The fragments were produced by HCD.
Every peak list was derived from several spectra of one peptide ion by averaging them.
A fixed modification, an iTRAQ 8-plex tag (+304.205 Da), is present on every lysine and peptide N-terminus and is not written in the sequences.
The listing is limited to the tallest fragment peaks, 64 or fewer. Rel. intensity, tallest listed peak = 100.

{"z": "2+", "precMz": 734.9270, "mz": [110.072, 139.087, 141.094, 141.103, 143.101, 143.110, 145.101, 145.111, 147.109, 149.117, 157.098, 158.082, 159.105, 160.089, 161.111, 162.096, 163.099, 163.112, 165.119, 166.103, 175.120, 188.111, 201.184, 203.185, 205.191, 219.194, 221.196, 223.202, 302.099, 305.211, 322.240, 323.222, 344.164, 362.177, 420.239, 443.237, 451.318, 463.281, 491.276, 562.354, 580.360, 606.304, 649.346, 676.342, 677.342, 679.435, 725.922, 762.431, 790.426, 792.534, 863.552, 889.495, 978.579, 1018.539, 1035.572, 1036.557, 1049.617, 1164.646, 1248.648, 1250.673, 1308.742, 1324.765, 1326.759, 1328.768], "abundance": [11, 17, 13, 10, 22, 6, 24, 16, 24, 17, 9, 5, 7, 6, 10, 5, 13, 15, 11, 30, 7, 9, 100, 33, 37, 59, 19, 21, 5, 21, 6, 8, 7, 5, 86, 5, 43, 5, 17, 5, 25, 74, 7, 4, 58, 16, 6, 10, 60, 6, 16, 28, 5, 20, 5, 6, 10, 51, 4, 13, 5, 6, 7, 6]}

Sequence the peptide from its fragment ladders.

Precursor (2+) at m/z 734.9270: neutral mass 1467.839 Da.

Reading the y ions from the C-terminus, with water plus a proton (19.018) as the start:
y1 451.318: +432.300 = K(+304.21)
y2 580.360: +129.042 = E
y3 679.435: +99.075 = V
y5 863.552: +184.117 = tentatively A + L/I, order unknown
y6 978.579: +115.027 = D
y7 1049.617: +71.038 = A
From the end of the y ladder to the whole peptide (MH+): 419.23 = D with the terminal +304.21

The b series is read from the N-terminus and starts from a proton (1.007):
b1 420.239: +419.232 = D with the terminal +304.21
b2 491.276: +71.037 = A
b3 606.304: +115.028 = D
b4 677.342: +71.038 = A
b5 790.426: +113.084 = L/I
b6 889.495: +99.069 = V
b7 1018.539: +129.044 = E
MH+ less water exceeds the last b ion by 432.30, corresponding to K(+304.21)

Result: DADALVEK, 1467.839 Da (calculated). Telling L from I takes more than these masses.

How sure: confident, 99%
Fragment ions:
| m/z | ion |
|---|---|
| 305.211 | tag ion |
| 420.239 | b1 |
| 451.318 | y1 |
| 463.281 | a2 |
| 491.276 | b2 |
| 562.354 | y2-H2O |
| 580.360 | y2 |
| 606.304 | b3 |
| 649.346 | a4 |
| 677.342 | b4 |
| 679.435 | y3 |
| 725.922 | prec-H2O++ |
| 762.431 | a5 |
| 790.426 | b5 |
| 863.552 | y5 |
| 889.495 | b6 |
| 978.579 | y6 |
| 1018.539 | b7 |
| 1049.617 | y7 |